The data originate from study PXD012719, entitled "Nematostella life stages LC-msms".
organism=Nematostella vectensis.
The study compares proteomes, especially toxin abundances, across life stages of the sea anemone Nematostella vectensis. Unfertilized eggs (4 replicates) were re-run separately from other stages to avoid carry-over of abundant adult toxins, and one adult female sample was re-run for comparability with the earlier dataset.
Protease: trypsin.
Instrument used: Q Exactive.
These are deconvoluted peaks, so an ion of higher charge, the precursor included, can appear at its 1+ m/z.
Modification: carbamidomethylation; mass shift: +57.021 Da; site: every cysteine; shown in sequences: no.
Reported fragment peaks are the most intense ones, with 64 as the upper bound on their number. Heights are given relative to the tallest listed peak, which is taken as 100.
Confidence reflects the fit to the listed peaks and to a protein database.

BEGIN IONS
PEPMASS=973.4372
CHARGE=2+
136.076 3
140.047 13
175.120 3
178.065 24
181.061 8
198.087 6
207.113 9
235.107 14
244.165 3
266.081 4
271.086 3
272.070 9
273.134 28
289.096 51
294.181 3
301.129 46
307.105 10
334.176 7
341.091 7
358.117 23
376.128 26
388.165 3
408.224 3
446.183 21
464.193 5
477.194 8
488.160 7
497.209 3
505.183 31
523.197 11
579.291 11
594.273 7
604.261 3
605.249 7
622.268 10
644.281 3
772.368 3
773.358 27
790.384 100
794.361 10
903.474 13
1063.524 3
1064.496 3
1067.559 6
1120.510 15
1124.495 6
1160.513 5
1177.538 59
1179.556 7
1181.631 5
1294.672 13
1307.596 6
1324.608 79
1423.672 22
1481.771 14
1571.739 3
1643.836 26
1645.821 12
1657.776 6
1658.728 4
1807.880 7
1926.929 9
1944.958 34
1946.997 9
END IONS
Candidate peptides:
- CQSFVFGGCLPNGNNFK [0.99]
Mods: only the fixed ones | Molecular formula: C85H124N24O25S2 | Error: -0.6 ppm | Share of listed intensity explained: 59% | Bond coverage: 11 of 16 | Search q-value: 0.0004 | Protein's organism: Nematostella vectensis | Measured neutral mass: 1944.860 Da
Fragment assignments:
y7 790.384
y12 1324.608
y11 1177.538
b2 289.096
b4-H2O 505.183
y7-NH3 773.358
b3 376.128
b3-H2O 358.117
y13 1423.672
y10 1120.510
SF internal 235.107
y8 903.474
y5 579.291
b4 523.197
b5 622.268
SF-CO internal 207.113
b2-NH3 272.070
SFV internal 334.176
a5 594.273
y15 1657.776
y11-NH3 1160.513
y3 408.224
GGCL internal 388.165
b2-H2O 271.086
PNGNN internal 497.209
PNGNNF internal 644.281
y2 294.181